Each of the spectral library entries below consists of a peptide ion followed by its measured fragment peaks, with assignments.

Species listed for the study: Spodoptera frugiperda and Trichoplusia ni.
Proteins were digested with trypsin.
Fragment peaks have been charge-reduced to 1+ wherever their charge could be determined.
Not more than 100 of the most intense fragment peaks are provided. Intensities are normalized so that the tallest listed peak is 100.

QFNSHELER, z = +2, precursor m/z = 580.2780
[134.537:2.4]
[147.396:14.6]
[147.418:9.6]
[149.045:3.7]
[152.547:3.4]
[175.119:15.4] (y1)
[176.126:3.5]
[178.232:21.8]
[206.779:3.5]
[230.128:4.5]
[231.114:7.0]
[248.139:6.9] (a2)
[258.123:3.6] (b2-H2O)
[281.106:4.1]
[300.065:4.2]
[304.161:4.9] (y2)
[322.157:4.5]
[355.070:4.8]
[356.072:20.0]
[357.070:19.4]
[358.069:26.1]
[367.890:4.5]
[417.247:13.9] (y3)
[447.571:4.5]
[546.286:7.4] (y4)
[563.756:4.3]
[571.279:39.6] (p-H2O^2+)
[660.410:13.4]
[683.349:12.5] (y5)
[770.384:16.3] (y6)
[797.463:10.7]
[884.424:32.7] (y7)
[1124.515:29.9]
[1142.520:100.0]
Conf.: 99%

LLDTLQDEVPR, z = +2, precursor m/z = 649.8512
[120.081:1.2]
[129.102:1.5]
[130.065:1.0]
[136.076:3.8]
[159.092:1.7]
[169.133:1.1] (int VP-CO)
[175.119:4.8] (y1)
[187.144:10.7] (int TL-CO)
[189.088:1.2] (int DT-CO)
[197.128:1.4] (int VP)
[199.071:1.0] (int DT-H2O)
[199.181:37.3] (a2)
[215.140:3.2] (int TL)
[217.082:4.4] (int DT)
[227.176:13.8] (b2)
[229.118:1.1] (int LD)
[244.094:1.1] (int QD)
[245.077:1.7] (int DE)
[255.145:3.5] (y2-NH3)
[272.172:16.8] (y2)
[312.156:8.2] (int LDT-H2O)
[330.165:5.4] (int LDT)
[342.205:7.7] (b3)
[371.240:7.0] (y3)
[425.240:7.0] (b4-H2O)
[443.252:6.7] (b4)
[500.282:16.2] (y4)
[615.311:18.7] (y5)
[628.374:1.0]
[702.298:1.3]
[725.362:4.1] (y6-H2O)
[726.341:4.2] (y6-NH3)
[743.367:44.3] (y6)
[856.454:25.3] (y7)
[957.498:33.8] (y8)
[1027.492:1.2]
[1054.523:10.9] (y9-H2O)
[1072.527:100.0] (y9)
[1185.607:8.5] (y10)
[1262.600:1.6]
Conf.: 99%

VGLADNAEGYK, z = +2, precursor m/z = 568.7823
[129.102:5.5] (a2)
[130.086:1.6] (y1-NH3)
[143.118:7.7] (int GL-CO)
[145.076:1.5]
[147.113:5.4] (y1)
[150.967:1.0]
[157.098:12.9] (b2)
[157.133:6.1] (int LA-CO)
[162.854:1.2]
[164.206:1.1]
[169.723:1.0]
[171.113:6.0] (int GL)
[172.087:1.2]
[176.244:1.0]
[183.055:7.0]
[183.113:1.7]
[185.128:4.5] (int LA)
[192.126:1.4]
[193.875:1.0]
[211.107:2.3]
[225.159:2.6]
[226.118:1.3]
[228.133:2.2]
[232.810:1.0]
[235.693:1.1]
[242.150:1.7] (int GLA)
[248.160:1.5]
[258.109:1.7] (int AEG)
[270.181:13.7] (b3)
[291.218:1.1]
[310.176:2.3] (y2)
[313.220:1.6]
[341.220:1.4] (b4)
[357.171:1.9]
[367.198:17.7] (y3)
[372.151:1.7] (int ADNA)
[468.216:1.5]
[490.733:3.4] (y9^2+)
[496.241:7.5] (y4)
[503.266:14.6]
[573.656:1.5]
[633.198:1.8]
[668.920:1.4]
[674.845:1.6]
[681.323:15.9] (y6)
[735.357:2.1]
[779.322:1.7] (y7-NH3)
[796.349:58.5] (y7)
[867.385:100.0] (y8)
[909.414:9.2]
[910.433:2.1]
[936.447:2.3]
[980.466:19.2] (y9)
[1023.469:2.4]
[1037.493:74.5] (y10)
[1037.736:2.7]
Conf.: 99%